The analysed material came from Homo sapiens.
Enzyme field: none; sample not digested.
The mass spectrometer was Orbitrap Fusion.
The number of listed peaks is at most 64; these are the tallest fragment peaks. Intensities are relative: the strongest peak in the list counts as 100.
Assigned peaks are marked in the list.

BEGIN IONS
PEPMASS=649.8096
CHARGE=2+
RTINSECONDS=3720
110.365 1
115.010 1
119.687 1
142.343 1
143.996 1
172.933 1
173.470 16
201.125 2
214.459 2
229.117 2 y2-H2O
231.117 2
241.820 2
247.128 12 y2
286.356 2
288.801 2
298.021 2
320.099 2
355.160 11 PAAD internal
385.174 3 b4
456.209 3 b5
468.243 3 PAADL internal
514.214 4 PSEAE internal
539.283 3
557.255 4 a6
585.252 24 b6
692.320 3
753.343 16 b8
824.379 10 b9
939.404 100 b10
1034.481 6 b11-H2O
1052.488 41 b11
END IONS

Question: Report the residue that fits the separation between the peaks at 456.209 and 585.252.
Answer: The gap amounts to 129.043; the matching residue is glutamate (E) at residue mass 129.043.

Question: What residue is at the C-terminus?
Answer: Aspartate [D].

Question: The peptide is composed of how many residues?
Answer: 13 residues.

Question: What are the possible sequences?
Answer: APSEAEPAADLID
Assignment confidence: confident, 98%

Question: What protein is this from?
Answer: Target of Myb1 membrane trafficking protein (TOM1, O60784), residues 312 to 324.